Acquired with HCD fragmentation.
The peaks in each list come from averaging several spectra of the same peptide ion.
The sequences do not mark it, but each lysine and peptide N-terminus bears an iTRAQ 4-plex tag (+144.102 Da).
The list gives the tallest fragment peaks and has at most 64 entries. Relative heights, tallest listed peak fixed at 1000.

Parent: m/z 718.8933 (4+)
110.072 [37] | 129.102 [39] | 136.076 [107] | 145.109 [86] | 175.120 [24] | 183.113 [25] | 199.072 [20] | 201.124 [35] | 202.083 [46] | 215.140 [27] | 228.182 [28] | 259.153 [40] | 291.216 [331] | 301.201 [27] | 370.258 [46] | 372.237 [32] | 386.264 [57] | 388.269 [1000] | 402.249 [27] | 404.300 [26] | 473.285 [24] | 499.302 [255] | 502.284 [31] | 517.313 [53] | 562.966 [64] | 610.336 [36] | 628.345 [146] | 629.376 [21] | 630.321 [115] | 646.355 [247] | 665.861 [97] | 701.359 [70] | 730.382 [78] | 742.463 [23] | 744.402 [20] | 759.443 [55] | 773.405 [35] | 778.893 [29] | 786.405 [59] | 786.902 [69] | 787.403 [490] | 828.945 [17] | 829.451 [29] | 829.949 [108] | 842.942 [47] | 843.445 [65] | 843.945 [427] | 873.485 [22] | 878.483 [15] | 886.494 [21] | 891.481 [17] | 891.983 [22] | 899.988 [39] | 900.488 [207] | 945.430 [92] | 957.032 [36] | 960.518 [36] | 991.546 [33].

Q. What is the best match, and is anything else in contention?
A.
1) NLEEAEDIKENILLSNIEEPK (prob. 99%)

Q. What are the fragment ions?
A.
145.109,tag ion
183.113,LS-H2O internal
201.124,LS internal
202.083,SN internal
259.153,b(1)
291.216,y(1)
370.258,y(2)-H2O
372.237,b(2)
388.269,y(2)
402.249,KE internal
473.285,a(3)
499.302,y(3)-H2O
517.313,y(3)
628.345,y(4)-H2O
629.376,IKEN internal
630.321,b(4)
646.355,y(4)
665.861,b(9)²⁺
701.359,b(5)
730.382,b(10)²⁺
759.443,y(5)
778.893,b(11)-NH3²⁺
787.403,b(11)²⁺
843.945,b(12)²⁺
873.485,y(6)
891.481,b(13)-H2O²⁺
891.983,b(13)-NH3²⁺
900.488,b(13)²⁺
945.430,b(7)
957.032,b(14)²⁺
960.518,y(7)
991.546,b(15)-H2O²⁺

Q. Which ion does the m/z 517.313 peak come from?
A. mz=517.313; ion=y(3); description=the last 3 residues (EPK), charge 1+

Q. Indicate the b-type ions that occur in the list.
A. b1, b2, b4, b5, b7, b9, b10, b11, b12, b13 and b14.

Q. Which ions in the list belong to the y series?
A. y1, y2, y3, y4, y5, y6 and y7.